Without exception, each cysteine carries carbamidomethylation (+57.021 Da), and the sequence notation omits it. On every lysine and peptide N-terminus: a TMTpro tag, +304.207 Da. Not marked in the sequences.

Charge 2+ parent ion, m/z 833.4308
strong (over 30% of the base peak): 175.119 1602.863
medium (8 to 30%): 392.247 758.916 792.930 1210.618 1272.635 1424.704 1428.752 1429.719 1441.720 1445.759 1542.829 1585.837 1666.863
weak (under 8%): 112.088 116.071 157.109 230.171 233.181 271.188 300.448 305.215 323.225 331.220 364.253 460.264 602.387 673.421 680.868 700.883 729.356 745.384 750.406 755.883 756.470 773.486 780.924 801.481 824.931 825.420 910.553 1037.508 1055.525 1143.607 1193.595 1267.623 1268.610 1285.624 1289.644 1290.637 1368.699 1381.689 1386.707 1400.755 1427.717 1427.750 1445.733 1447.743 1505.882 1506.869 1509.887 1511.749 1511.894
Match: SPLAQM[+15.9949]EEERR
Confidence: 99%
Mods: oxidation on M6
Formula: C62[13C]7H117N19[15N]2O24S
Monoisotopic mass: 1664.8477 Da
Share of listed intensity explained: 23%
Bond coverage: 7 of 10
From protein: Septin-7 (SEPTIN7, Q16181)
Taxon: Homo sapiens
Order taken from the database: P2-L3, M6-E8
What each peak is: 112.088 immonium R-NH3, 157.109 y1-H2O, 175.119 y1, 305.215 cleaved tag, 331.220 y2, 364.253 a1, 392.247 b1, 460.264 y3, 602.387 b3, 673.421 b4, 773.486 a5, 801.481 b5, 1210.618 y10-CH4SO, 1427.750 b10-CH4SO

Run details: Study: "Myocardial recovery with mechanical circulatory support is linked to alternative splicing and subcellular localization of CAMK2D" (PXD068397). Origin (species): Homo sapiens. Heart tissue reduced/alkylated (TCEP, chloroacetamide), SP3 Lys-C/trypsin digestion, TiO2 then Fe-NTA phosphopeptide enrichment, TMTpro labelling, high-pH reversed-phase fractionation into 12 fractions, nanoLC C18 on Q Exactive HF-X, DDA top15 HCD. Proteins were subjected to digestion with trypsin. Acquired on Q Exactive HF-X. Fragment m/z values are singly charged equivalents where a charge could be assigned, and as recorded otherwise.